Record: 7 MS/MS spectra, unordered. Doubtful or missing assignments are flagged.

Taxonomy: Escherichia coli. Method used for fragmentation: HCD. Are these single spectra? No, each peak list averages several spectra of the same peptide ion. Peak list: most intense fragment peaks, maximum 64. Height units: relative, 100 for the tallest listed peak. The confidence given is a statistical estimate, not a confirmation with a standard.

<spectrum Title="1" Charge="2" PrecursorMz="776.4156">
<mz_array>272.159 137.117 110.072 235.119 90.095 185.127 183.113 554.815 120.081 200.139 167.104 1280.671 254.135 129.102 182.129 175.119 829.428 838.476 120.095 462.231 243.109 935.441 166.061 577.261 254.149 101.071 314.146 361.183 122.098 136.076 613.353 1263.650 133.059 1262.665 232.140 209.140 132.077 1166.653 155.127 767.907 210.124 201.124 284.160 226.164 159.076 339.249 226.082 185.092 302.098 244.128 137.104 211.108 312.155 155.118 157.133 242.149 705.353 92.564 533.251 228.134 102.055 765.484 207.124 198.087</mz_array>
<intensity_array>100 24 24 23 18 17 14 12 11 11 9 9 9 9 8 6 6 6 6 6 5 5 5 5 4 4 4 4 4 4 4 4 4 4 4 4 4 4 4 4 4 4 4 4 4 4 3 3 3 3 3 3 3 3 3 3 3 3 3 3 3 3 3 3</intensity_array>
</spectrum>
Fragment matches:
ion	m/z
y1	185.13
y2	272.16
y5	613.35
y7	829.43
y9^2+	554.82
b2	228.13
b11	1280.67
y2-18	254.15
b2-18	210.12
b2-17	211.11
b3-17	312.16
b11-18	1262.67
b11-17	1263.65
a1	101.07
a2	200.14
precursor-17^2+	767.91
imm E	102.06
Best match: QVTDLR[Label:13C(6)15N(4)]SELLDSR[Label:13C(6)15N(4)] (0.99)

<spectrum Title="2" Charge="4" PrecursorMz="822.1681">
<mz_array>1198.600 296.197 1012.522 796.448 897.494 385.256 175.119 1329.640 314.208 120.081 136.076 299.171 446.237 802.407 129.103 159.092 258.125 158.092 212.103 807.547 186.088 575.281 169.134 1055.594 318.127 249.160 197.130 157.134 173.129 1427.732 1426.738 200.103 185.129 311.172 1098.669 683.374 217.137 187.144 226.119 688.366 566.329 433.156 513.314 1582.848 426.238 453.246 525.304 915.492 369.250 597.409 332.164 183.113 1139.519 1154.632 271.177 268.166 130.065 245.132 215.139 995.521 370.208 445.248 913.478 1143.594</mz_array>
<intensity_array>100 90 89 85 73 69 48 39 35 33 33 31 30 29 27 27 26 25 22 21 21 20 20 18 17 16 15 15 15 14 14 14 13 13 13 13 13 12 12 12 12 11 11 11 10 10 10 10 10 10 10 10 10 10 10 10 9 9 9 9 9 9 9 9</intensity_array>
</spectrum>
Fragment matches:
ion	m/z
y1	175.12
y3	385.26
y4	513.31
y6	796.45
y7	897.49
y8	1012.52
y9	1198.60
y10	1329.64
y1-17	158.09
y2-17	271.18
internal-IM-28	217.14
internal-QP	226.12
internal-IM	245.13
internal-LSI-18	296.20
internal-LSI	314.21
internal-MW	318.13
internal-SIM	332.16
internal-MWD	433.16
internal-LSIM	445.25
imm W	159.09
Best match: AEAVSIMTDAVRQDRLSIMWDTPWQPIR (0.90)

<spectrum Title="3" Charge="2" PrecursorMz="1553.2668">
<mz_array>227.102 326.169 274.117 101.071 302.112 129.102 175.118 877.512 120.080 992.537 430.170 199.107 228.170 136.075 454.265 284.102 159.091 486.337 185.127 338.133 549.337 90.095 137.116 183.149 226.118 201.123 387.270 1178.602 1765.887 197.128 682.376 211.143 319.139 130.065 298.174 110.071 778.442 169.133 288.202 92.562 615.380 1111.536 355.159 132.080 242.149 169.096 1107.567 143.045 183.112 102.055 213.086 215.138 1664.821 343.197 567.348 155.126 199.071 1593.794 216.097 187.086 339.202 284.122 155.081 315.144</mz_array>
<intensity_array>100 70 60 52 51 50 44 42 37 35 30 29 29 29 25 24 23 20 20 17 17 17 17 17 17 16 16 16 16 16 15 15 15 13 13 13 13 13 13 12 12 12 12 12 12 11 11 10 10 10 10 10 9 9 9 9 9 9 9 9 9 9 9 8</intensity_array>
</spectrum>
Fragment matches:
ion	m/z
y1	175.12
y2	288.20
y3	387.27
y4	486.34
y5	615.38
y6	778.44
y7	877.51
y8	992.54
y9	1107.57
y10	1178.60
b2	302.11
b3	430.17
b9	1111.54
b2-18	284.10
a2	274.12
internal-PEV	326.17
internal-QPE	355.16
internal-PEVK	454.27
internal-PEVKL	567.35
internal-PEVKLD	682.38
imm Q	101.07
imm E	102.06
imm Y	136.08
imm W	159.09
Best match: DWQPEVKLDLDTASSQ[Deamidated]LADDVYEVVLR (0.55); DWQ[Deamidated]PEVKLDLDTASSQLADDVYEVVLR (0.40)
The site of the modification is ambiguous.

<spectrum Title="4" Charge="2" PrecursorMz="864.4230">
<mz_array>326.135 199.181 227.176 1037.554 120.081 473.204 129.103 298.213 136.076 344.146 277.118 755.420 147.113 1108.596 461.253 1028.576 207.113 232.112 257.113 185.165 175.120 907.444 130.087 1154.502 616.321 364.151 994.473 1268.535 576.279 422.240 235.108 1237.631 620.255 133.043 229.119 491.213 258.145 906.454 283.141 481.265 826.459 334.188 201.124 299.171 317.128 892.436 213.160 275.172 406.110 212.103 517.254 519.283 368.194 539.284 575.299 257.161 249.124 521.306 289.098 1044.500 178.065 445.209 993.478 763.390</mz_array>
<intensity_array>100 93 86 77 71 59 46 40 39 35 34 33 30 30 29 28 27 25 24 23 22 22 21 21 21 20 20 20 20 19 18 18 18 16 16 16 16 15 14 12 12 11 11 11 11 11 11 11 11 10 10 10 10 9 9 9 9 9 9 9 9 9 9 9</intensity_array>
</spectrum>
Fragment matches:
ion	m/z
y1	147.11
y2	275.17
y3	422.24
y4	521.31
y6	755.42
y7	826.46
y9	1037.55
y9^2+	519.28
y10	1108.60
y11	1237.63
b2	257.11
b3	344.15
b4	491.21
b5	620.26
y1-18	129.10
y1-17	130.09
y2-18	257.16
y2-17	258.15
b3-18	326.14
b4-18	473.20
a2	229.12
internal-IS	201.12
internal-SF-28	207.11
internal-PN	212.10
internal-SF	235.11
internal-FE-28	249.12
internal-FE	277.12
internal-APN	283.14
internal-PHV	334.19
internal-SFE	364.15
internal-FEAP	445.21
internal-PNAPH	517.25
internal-PNAPHV	616.32
imm F	120.08
Best match: [Formyl]-DISFEAPNAPHVFQK (0.80); DIS[Formyl]FEAPNAPHVFQK (0.15)
The site of the modification is ambiguous.

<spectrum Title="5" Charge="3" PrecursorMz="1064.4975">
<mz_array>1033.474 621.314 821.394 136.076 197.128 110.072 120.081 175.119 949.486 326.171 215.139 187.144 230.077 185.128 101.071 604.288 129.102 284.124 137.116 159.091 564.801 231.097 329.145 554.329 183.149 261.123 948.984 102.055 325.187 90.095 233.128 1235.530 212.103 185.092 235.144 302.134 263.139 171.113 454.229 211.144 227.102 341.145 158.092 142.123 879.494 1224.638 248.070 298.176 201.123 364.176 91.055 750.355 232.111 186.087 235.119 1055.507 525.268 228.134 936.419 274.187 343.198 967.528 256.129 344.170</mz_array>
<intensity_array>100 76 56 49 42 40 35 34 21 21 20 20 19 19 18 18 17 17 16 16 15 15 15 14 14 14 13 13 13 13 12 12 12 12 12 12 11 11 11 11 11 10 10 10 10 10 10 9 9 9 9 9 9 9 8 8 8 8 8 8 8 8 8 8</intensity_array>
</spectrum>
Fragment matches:
ion	m/z
y1	175.12
y4	621.31
y5	750.36
y6	821.39
y7	936.42
y8	1033.47
y10	1235.53
b2	215.14
y1-17	158.09
y4-17	604.29
b2-18	197.13
b3-18	326.17
b5-18	454.23
a2	187.14
internal-GL	171.11
internal-PL-28	183.15
internal-LA	185.13
internal-LS	201.12
internal-PL	211.14
internal-EP	227.10
internal-VQ	228.13
internal-TE	231.10
internal-PY-28	233.13
internal-HP	235.12
internal-SC[Carbamidomethyl]	248.07
internal-PY	261.12
internal-PDA	284.12
internal-PLS	298.18
internal-TEA	302.13
imm Q	101.07
imm E	102.06
imm H	110.07
imm F	120.08
imm Y	136.08
imm W	159.09
Best match: ITEAGLAYAHPF[Deamidated]PLSC[Carbamidomethyl]VQSDPDAEPYWR (0.90)

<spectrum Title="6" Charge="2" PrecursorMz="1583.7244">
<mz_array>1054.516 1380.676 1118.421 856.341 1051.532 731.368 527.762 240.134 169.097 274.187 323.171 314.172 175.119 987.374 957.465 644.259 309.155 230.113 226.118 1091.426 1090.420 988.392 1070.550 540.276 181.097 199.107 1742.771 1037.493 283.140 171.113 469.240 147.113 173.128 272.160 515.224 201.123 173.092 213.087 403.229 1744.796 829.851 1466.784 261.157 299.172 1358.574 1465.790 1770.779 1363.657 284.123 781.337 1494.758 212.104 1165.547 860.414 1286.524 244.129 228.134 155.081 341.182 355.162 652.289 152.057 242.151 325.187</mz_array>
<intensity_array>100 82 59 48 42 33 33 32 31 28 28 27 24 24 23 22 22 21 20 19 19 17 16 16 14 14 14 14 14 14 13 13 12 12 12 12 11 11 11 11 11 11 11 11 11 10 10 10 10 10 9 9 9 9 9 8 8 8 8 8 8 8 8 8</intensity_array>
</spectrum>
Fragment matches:
ion	m/z
y1	175.12
y2	274.19
y3	403.23
y7	731.37
y8	860.41
y9	957.47
y10	1054.52
y13	1380.68
b5	515.22
b6	644.26
b8	856.34
b9	987.37
y10-17	1037.49
y11-17	1165.55
y13-17	1363.66
internal-AAT-18	226.12
internal-PAA	240.13
internal-AAT	244.13
internal-PEG	284.12
internal-QPP	323.17
internal-PAAT	341.18
internal-PEGA	355.16
internal-PAATQ	469.24
internal-PAATQA	540.28
b9 iso1	988.39
Best match: AGDRDEPDMM[Oxidation]PAATQALPTQPPEGAAEEVR (0.60); AGDRDEPDMMP[Oxidation]AATQALPTQPPEGAAEEVR (0.20); AGDRDEPDM[Oxidation]MPAATQALPTQPPEGAAEEVR (0.05); something else (0.15)
The site of the modification is ambiguous.

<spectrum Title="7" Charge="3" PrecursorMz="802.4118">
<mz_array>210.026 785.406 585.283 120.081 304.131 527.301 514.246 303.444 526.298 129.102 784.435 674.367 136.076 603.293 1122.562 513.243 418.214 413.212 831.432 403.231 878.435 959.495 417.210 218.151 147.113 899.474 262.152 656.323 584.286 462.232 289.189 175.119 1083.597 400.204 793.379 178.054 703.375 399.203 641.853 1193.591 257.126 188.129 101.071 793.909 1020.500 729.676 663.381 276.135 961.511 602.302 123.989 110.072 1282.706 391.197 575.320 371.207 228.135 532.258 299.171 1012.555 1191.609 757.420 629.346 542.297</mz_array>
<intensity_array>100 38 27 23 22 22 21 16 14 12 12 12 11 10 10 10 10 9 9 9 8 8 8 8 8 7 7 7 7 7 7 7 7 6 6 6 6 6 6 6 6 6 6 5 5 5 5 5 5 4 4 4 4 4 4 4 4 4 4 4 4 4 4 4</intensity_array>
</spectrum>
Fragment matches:
ion	m/z
y1	175.12
y2	262.15
y3	391.20
y4	462.23
y5	575.32
y6	703.38
y7	831.43
b8	899.47
b9	1012.56
b10	1083.60
b10^2+	542.30
b12	1282.71
b12^2+	641.85
a2	101.07
imm Y	136.08
Best match: AGLSRPVW[Dioxidation]IAQAYEQQIAESR (0.99)